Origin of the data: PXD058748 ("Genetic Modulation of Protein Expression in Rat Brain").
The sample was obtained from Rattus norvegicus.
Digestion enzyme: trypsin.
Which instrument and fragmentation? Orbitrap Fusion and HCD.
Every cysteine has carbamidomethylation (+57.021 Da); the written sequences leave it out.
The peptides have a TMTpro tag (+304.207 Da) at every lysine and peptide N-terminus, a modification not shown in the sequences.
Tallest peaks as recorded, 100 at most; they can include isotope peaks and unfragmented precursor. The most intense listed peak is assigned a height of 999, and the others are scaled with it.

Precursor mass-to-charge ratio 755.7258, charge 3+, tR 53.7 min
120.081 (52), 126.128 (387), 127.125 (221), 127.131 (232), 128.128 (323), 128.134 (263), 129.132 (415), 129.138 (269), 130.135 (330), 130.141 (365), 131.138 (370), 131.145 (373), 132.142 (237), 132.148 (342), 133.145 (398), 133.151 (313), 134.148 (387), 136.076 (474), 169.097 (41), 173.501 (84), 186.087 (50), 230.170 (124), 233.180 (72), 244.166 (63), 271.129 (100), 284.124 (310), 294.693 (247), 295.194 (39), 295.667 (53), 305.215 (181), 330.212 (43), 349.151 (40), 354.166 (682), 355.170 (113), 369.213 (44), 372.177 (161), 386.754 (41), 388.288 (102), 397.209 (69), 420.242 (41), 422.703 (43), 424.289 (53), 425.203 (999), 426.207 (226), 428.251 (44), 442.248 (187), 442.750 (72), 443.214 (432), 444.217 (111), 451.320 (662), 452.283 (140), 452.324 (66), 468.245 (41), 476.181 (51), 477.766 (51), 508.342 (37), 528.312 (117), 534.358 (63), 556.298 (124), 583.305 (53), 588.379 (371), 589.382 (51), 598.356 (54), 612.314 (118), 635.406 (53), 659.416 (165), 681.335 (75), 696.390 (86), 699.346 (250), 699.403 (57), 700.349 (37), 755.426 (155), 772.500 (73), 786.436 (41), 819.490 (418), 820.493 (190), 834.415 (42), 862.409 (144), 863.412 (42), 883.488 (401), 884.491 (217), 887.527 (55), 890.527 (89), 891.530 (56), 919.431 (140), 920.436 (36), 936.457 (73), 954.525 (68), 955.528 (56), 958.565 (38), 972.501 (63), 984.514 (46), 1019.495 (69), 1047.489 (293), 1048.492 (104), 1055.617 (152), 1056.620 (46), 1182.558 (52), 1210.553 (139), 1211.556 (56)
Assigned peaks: 451.320 -> y1, 588.379 -> y2, 294.693 -> y2++, 659.416 -> y3, 330.212 -> y3++, 772.500 -> y4, 386.754 -> y4++, 887.527 -> y5, 958.565 -> y6, 1055.617 -> y7, 528.312 -> y7++, 452.283 -> b1, 612.314 -> b2, 699.346 -> b3, 862.409 -> b4, 919.431 -> b5, 1047.489 -> b6, 1210.553 -> b7, 681.335 -> b3-H2O, 424.289 -> a1, 834.415 -> a4, 1019.495 -> a6, 1182.558 -> a7, 284.124 -> int. PAD, 349.151 -> int. YGQ, 397.209 -> int. PADL, 468.245 -> int. PADLA, 120.081 -> imm(F), 136.076 -> imm(Y), 305.215 -> whole tag, 126.128 -> tag reporter, 127.125 -> tag reporter, 127.131 -> tag reporter, 128.128 -> tag reporter, 128.134 -> tag reporter, 129.132 -> tag reporter, 129.138 -> tag reporter, 130.135 -> tag reporter, 130.141 -> tag reporter, 131.138 -> tag reporter, 131.145 -> tag reporter, 132.142 -> tag reporter, 132.148 -> tag reporter, 133.145 -> tag reporter, 133.151 -> tag reporter, 134.148 -> tag reporter, 295.194 -> y2++ 13C, 452.324 -> y1 13C, 589.382 -> y2 13C, 700.349 -> b3 13C, 863.412 -> b4 13C, 920.436 -> b5 13C, 1048.492 -> b6 13C, 1056.620 -> y7 13C, 1211.556 -> b7 13C
Assignment: FCSYGQYPADLAHK
ID confidence: 0.99
Mods: only the fixed ones; Chemical formula: C91[13C]14H155N21[15N]4O28S; Bond coverage: 13 of 13; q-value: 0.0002; Organism: Rattus norvegicus